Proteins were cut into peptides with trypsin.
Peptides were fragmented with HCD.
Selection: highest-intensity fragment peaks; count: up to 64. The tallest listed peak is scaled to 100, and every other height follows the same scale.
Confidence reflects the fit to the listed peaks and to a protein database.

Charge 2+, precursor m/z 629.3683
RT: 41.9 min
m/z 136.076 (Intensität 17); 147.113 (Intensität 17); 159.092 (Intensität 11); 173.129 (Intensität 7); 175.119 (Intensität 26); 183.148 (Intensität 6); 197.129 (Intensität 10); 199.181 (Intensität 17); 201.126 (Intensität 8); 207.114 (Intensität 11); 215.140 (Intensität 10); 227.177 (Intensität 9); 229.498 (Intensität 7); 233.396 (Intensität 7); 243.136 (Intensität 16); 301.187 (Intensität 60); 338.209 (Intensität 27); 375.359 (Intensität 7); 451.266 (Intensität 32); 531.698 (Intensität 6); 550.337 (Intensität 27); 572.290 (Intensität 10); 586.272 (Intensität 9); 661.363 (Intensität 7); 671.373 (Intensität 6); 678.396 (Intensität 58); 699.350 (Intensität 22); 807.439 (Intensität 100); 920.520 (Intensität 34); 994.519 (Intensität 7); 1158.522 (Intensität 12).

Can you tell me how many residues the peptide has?
Residues: 10.

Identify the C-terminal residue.
Arginine, R.

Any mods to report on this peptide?
Yes, this peptide has cyclisation to pyroglutamate on the N-terminus.

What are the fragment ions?
- 175.12: y1
- 451.27: y3
- 550.34: y4
- 678.40: y5
- 807.44: y6
- 920.52: y7
- 338.21: b3
- 661.36: y5-NH3
- 207.11: b2-H2O
- 197.13: a2
- 199.18: internal-IL-CO
- 215.14: internal-LE-CO
- 227.18: internal-IL
- 243.14: internal-LE
- 136.08: Imm-Y

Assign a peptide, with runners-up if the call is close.
(pyro)-QILLEQVYIR
Match confidence: almost certain, 99%